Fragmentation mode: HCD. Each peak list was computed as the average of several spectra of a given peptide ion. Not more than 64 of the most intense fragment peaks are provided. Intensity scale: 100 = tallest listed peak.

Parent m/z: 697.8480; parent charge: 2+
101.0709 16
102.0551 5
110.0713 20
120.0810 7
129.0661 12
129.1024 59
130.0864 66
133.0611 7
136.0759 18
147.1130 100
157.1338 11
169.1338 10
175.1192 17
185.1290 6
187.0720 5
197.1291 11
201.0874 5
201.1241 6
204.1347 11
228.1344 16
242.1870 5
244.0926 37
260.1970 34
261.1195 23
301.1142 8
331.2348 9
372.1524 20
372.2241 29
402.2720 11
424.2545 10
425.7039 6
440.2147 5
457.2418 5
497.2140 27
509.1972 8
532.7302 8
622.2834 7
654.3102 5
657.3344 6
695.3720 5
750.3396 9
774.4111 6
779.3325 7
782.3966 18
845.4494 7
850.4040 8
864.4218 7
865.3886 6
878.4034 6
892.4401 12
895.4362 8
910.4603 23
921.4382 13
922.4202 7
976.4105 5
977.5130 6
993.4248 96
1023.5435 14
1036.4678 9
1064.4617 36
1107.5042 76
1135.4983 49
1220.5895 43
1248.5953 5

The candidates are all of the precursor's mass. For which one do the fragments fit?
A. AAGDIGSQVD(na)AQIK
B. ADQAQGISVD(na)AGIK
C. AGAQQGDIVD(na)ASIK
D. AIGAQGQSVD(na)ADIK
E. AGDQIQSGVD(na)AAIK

The answer is E, AGDQIQSGVD(na)AAIK. Number of matched b and y ions: 6 for A, 5 for B, 5 for C, 5 for D and 15 for E.

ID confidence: firm
Peak annotations: 147.11 [y1], 260.20 [y2], 331.23 [y3], 402.27 [y4], 695.37 [y7], 782.40 [y8], 910.46 [y9], 1023.54 [y10], 129.07 [b2], 244.09 [b3], 372.15 [b4], 993.42 [b10], 1064.46 [b11], 1135.50 [b12], 1248.60 [b13], 129.10 [y1-H2O], 130.09 [y1-NH3], 242.19 [y2-H2O], 101.07 [a2], 1036.47 [a11], 1107.50 [a12], 1220.59 [a13], 157.13 [internal AI-CO], 185.13 [internal AI], 301.11 [internal GDQ], 457.24 [internal QIQS]